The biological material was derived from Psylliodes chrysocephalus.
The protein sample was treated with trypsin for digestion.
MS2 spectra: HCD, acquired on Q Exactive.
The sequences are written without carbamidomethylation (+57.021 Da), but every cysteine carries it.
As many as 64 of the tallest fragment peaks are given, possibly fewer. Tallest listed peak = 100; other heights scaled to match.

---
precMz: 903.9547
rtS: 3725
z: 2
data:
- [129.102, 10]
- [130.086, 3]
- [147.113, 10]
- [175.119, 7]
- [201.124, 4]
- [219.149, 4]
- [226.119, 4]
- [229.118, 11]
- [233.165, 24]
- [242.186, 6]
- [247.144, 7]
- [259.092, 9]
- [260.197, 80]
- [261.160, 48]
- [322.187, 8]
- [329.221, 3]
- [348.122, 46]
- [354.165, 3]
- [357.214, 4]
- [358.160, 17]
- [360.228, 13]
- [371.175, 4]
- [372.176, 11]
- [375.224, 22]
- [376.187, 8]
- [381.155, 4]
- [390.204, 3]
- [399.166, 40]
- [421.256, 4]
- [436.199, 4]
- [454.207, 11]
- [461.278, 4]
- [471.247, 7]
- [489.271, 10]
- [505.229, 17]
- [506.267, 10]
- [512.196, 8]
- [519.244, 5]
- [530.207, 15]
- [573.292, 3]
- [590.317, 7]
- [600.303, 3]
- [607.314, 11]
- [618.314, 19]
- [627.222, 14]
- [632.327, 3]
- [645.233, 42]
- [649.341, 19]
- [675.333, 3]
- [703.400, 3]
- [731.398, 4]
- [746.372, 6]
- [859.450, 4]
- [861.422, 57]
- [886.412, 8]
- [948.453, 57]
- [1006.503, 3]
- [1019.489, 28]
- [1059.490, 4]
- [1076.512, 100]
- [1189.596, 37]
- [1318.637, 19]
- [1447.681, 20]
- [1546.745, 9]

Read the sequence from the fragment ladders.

From precursor m/z 903.9547 and charge 2+, the neutral mass comes to 1805.895 Da.

In the y series, reading runs from the C-terminus and begins at water plus a proton (19.018):
y1 175.119: +156.101 = R
y2 322.187: +147.068 = F
y3 421.256: +99.069 = V
y5 649.341: +228.085 = a gap that could be M + P, or N + N
y7 861.422: +212.081 = a gap that could be D + P
y8 948.453: +87.031 = S
y9 1019.489: +71.036 = A
y10 1076.512: +57.023 = G
y11 1189.596: +113.084 = L/I
y12 1318.637: +129.041 = E
y13 1447.681: +129.044 = E
y14 1546.745: +99.064 = V
From the last y ion to the whole peptide (MH+): 260.16 = a gap that could be F + L/I

With a proton (1.007) as the starting point, the b ladder from the N-terminus reads:
b2 261.160: +260.153 = a gap that could be F + L/I
b3 360.228: +99.068 = V
b4 489.271: +129.043 = E
b5 618.314: +129.043 = E
b6 731.398: +113.084 = L/I
b ion 859.450: +128.052 = a gap that could be Q, or A + G

From these steps alone: {260.153}VEELGAS{212.081}{228.085}VFR. Any L could be I.

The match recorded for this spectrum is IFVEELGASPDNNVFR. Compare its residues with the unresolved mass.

260.153 = IF (calculated 260.152)
212.081 = PD (calculated 212.080)
228.085 = NN (calculated 228.086)
Total: 1805.895 Da calculated, 1805.895 Da from the precursor.

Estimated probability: 99%
What each peak is:
- y1, 175.12
- internal VE-CO, 201.12
- internal FV-CO, 219.15
- internal VE, 229.12
- a2, 233.17
- internal FV, 247.14
- internal EE, 259.09
- b2, 261.16
- y2, 322.19
- internal EEL-H2O, 354.17
- internal VEE, 358.16
- b3, 360.23
- internal EEL, 372.18
- internal FVE, 376.19
- y3, 421.26
- a4, 461.28
- internal VEEL, 471.25
- b4, 489.27
- internal FVEE, 505.23
- a5, 590.32
- b5-H2O, 600.30
- b5, 618.31
- y5, 649.34
- a6, 703.40
- b6, 731.40
- b8, 859.45
- y7, 861.42
- y8, 948.45
- y9, 1019.49
- y10-NH3, 1059.49
- y10, 1076.51
- y11, 1189.60
- y12, 1318.64
- y13, 1447.68
- y14, 1546.75